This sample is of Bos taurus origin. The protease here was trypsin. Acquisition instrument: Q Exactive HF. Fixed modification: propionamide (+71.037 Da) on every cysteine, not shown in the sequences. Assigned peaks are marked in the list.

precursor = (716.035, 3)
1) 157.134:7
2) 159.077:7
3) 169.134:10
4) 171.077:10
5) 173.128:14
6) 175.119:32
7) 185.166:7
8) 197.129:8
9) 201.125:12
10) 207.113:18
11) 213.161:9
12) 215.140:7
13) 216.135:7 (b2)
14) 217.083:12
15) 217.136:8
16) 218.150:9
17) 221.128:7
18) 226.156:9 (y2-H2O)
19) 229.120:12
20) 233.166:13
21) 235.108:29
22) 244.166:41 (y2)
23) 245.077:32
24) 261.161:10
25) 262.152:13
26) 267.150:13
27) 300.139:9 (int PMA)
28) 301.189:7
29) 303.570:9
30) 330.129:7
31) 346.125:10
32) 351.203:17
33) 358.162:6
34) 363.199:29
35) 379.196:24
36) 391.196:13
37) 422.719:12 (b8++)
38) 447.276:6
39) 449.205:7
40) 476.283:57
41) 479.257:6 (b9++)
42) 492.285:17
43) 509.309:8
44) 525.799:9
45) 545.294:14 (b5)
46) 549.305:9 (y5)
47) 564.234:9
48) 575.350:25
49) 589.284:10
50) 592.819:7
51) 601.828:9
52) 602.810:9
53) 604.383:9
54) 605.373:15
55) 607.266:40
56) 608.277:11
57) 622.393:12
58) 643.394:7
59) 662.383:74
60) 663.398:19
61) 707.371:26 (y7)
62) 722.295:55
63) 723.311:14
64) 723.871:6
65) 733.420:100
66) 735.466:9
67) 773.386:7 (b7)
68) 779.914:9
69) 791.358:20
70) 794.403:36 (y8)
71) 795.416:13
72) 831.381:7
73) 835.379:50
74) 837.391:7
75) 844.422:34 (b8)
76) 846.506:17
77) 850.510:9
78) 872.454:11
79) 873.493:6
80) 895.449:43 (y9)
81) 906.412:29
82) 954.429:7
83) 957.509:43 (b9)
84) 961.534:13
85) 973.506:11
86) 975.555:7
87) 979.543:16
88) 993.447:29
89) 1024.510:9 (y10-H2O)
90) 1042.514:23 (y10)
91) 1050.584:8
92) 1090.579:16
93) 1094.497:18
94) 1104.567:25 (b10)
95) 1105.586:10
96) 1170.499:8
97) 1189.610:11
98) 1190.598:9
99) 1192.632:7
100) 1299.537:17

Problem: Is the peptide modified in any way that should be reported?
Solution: No reportable modification.

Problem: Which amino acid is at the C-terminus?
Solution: Lysine, symbol K.

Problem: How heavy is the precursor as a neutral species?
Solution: 2145.083 Da, which is the difference m/z − 1.00728 multiplied by 3.

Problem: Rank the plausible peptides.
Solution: SKTLDPMAIFFTSGTTGFPK
P(correct): 0.99
Alternative assignments: none
Looks chimeric with: YAVDDVQYTDEIASVLTSR (3+), giving y1 175.119, b2 235.108, y2 262.152, y3 363.199, b4 449.205, y4 476.283, b5 564.234, y5 575.350, y6 662.383, y7 733.420, b7 791.358, y8 846.506, y10 1090.579, b10 1170.499, b11 1299.537